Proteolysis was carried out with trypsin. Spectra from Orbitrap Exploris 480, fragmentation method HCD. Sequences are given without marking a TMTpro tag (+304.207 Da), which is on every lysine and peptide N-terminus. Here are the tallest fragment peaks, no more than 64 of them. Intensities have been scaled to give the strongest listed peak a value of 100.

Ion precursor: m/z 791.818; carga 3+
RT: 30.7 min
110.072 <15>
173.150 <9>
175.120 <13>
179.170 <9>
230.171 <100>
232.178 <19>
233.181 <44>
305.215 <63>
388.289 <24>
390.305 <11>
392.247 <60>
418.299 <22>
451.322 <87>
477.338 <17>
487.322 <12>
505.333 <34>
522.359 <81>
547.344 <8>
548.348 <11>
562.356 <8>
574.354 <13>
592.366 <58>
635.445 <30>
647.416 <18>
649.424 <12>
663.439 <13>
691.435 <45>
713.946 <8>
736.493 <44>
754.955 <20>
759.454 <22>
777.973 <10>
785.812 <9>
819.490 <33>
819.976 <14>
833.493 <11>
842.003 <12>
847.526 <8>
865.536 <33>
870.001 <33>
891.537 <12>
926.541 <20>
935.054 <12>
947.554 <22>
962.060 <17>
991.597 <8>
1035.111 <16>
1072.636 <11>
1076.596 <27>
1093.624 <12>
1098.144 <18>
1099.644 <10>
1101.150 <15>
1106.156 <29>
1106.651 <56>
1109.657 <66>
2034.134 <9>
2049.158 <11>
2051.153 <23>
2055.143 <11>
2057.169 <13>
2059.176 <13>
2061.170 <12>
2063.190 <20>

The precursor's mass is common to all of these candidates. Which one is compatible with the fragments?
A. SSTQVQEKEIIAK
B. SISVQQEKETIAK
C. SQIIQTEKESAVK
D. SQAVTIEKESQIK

Choose B, SISVQQEKETIAK. How many b and y ions does each candidate match? 8 for A, 23 for B, 5 for C and 4 for D.

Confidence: 0.99
Matched peaks:
451.322: y1
522.359: y2
305.215: cleaved tag
392.247: b1
592.366: b3
691.435: b4
736.493: y4
505.333: b2
819.490: b5
870.001: b10²⁺
865.536: y5
635.445: y3
1076.596: b7
947.554: b6
926.541: b11²⁺
754.955: b8²⁺
477.338: a2
962.060: b12²⁺
574.354: b3-H2O
663.439: a4
842.003: y9²⁺
649.424: y6²⁺
935.054: y11²⁺
487.322: b2-H2O
891.537: y10²⁺
833.493: y9-NH3²⁺
777.973: y8²⁺
785.812: precursor-H2O³⁺
713.946: y7²⁺
991.597: y12²⁺
847.526: y5-H2O
562.356: int. EK